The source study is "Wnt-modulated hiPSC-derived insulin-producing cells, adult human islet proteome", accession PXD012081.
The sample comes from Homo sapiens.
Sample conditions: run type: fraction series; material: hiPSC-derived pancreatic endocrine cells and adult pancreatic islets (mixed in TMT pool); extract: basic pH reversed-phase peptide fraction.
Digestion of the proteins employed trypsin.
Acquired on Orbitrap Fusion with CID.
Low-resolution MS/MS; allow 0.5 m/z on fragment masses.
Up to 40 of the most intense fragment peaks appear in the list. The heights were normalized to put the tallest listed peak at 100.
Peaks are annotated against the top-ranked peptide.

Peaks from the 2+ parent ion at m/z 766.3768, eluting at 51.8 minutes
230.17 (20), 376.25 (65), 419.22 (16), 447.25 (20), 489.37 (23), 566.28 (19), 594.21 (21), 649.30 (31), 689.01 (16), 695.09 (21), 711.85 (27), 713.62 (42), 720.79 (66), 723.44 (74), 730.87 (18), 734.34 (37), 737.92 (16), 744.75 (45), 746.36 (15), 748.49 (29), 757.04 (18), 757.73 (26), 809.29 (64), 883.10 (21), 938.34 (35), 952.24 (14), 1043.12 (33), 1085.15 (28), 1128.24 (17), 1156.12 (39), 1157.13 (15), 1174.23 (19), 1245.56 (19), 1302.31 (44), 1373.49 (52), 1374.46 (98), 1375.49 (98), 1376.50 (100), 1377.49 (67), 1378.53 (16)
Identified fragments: 376.25 (y1+); 419.22 (a2+); 447.25 (b2+); 489.37 (y2+); 566.28 (a3+); 594.21 (b3+); 649.30 (y3+); 723.44 (b4+); 757.04 (precursor-H2O++); 809.29 (y4+); 883.10 (b5+); 938.34 (y5+); 1043.12 (b6+); 1085.15 (y6+); 1156.12 (b7+); 1157.13 (b7+ iso1); 1245.56 (y7+)
ID: [TMT6plex]-GC[Carbamidomethyl]FEC[Carbamidomethyl]C[Carbamidomethyl]IK[TMT6plex] [0.99]
Modifications: a TMT 6/10/11-plex tag on the N-terminus, carbamidomethylation on C2, carbamidomethylation on C5, carbamidomethylation on C6 and a TMT 6/10/11-plex tag on K8; Molecular formula: C59[13C]8H108N14[15N]2O18S3; Monoisotopic mass: 1530.7399 Da; Bond coverage: 7 of 7; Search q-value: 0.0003